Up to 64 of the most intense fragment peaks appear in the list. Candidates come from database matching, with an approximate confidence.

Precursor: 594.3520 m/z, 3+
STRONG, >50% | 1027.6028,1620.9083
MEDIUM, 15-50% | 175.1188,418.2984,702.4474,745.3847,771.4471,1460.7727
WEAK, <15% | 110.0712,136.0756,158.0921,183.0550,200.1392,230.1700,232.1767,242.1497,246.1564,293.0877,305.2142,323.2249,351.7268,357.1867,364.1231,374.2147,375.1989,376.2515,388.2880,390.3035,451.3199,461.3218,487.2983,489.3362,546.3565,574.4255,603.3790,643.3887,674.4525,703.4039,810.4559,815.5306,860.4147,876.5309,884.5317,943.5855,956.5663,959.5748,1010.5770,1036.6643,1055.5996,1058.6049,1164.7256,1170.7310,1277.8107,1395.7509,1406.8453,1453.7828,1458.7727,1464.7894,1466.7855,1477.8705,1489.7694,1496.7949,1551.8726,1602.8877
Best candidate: (+304.21)-ALK(+304.21)DQLEAER
Chance of being right: 99%
Formula: C65[13C]14H135N17[15N]4O24 | Intensity explained: 20% | Bond coverage: 8 of 9 | Protein match: Centrosomal protein of 131 kDa (Cep131, Q62036) | Location: 834-843 | Species: Mus musculus | Neutral mass: 1780.034 Da
Peaks accounted for: 158.0921 [y1-NH3]; 175.1188 [y1]; 305.2142 [intact tag]; 357.1867 [y3-H2O]; 375.1989 [y3]; 376.2515 [b1]; 461.3218 [b3(2+)]; 489.3362 [b2]; 703.4039 [y9(2+)]; 745.3847 [y6]; 860.4147 [y7]; 1036.6643 [b4]; 1164.7256 [b5]; 1277.8107 [b6]; 1406.8453 [b7]

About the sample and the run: The sample was prepared from Mus musculus. Conditions of this sample: strain: C57BL/6J; genotype: wild type; mixed in run: ages 6, 15, 24 and 30 months. Protein cleavage by trypsin. Instrument: Orbitrap Fusion Lumos.